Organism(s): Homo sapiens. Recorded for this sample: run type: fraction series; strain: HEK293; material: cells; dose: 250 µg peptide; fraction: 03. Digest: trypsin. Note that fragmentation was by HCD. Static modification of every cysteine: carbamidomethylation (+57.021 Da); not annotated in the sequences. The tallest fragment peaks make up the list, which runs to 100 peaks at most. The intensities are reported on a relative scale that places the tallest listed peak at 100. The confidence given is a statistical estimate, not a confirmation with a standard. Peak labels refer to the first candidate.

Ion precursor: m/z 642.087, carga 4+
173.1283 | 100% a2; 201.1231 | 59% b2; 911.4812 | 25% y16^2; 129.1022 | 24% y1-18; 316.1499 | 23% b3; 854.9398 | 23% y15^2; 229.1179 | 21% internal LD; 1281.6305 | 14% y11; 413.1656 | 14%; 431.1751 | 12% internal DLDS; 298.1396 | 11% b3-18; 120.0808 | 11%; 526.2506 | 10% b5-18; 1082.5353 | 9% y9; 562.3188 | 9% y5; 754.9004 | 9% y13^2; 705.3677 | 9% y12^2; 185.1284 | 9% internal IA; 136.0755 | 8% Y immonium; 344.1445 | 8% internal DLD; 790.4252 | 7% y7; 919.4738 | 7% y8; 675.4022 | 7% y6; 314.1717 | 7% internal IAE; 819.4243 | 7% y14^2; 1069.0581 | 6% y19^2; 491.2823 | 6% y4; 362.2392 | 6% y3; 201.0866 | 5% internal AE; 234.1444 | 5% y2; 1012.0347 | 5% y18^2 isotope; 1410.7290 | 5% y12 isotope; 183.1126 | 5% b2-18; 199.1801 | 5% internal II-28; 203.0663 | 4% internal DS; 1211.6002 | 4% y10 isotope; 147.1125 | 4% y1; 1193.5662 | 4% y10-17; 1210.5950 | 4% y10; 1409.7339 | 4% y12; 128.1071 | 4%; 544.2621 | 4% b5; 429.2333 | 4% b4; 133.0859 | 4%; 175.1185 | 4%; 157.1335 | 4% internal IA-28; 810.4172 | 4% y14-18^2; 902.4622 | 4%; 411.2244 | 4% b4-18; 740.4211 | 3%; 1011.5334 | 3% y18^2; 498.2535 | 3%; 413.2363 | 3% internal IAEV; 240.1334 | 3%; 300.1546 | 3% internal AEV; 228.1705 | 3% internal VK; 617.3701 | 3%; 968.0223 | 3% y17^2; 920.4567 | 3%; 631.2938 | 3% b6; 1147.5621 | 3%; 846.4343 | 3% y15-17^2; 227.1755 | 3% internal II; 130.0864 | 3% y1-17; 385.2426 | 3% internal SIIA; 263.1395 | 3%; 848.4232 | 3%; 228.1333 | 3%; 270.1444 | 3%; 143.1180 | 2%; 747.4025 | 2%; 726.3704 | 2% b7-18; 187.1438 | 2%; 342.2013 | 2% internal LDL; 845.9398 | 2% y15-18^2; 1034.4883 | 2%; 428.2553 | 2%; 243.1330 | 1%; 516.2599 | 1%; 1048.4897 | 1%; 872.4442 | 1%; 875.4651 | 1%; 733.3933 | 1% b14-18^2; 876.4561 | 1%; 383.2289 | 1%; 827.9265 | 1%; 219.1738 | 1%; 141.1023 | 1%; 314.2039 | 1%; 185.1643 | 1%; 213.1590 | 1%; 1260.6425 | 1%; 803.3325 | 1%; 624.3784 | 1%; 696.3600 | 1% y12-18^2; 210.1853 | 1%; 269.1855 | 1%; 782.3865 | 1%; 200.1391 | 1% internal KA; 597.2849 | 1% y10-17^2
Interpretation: SLDLDSIIAEVKAQYEDIAQ[+0.9840]KSK, 99%
Modified residues: deamidation on Q20
Elemental formula: C112H185N27O41
Share of listed intensity explained: 84%
Bond coverage: 21 of 22
Organism: Homo sapiens
Precursor neutral mass: 2564.319 Da
Order not fixed by the main ion series: S1-L2